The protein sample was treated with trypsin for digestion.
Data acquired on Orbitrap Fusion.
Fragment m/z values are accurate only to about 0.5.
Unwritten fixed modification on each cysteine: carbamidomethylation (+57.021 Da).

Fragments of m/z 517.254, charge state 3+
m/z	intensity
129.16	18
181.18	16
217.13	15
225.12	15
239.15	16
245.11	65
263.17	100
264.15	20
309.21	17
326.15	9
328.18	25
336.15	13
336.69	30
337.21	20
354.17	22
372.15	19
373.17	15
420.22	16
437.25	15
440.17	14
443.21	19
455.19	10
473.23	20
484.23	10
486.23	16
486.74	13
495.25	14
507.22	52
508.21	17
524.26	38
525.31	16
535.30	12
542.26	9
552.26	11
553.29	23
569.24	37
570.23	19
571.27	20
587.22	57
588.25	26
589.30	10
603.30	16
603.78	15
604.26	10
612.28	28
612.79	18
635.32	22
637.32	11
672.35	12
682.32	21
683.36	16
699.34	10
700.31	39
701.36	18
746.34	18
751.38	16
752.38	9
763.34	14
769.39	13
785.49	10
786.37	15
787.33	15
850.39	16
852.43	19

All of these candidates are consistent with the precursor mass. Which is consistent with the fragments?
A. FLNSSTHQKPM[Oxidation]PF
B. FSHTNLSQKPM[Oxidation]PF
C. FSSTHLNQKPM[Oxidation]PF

B fits best.

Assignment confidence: very high
Ion assignments: 263.17 -> y2 | 507.22 -> y4 | 635.32 -> y5 | 763.34 -> y6 | 850.39 -> y7 | 372.15 -> b3 | 473.23 -> b4 | 587.22 -> b5 | 700.31 -> b6 | 787.33 -> b7 | 571.27 -> b10++ | 245.11 -> y2-H2O | 217.13 -> b2-H2O | 354.17 -> b3-H2O | 455.19 -> b4-H2O | 569.24 -> b5-H2O | 682.32 -> b6-H2O | 769.39 -> b7-H2O | 508.21 -> y4 M+1 | 588.25 -> b5 M+1 | 701.36 -> b6 M+1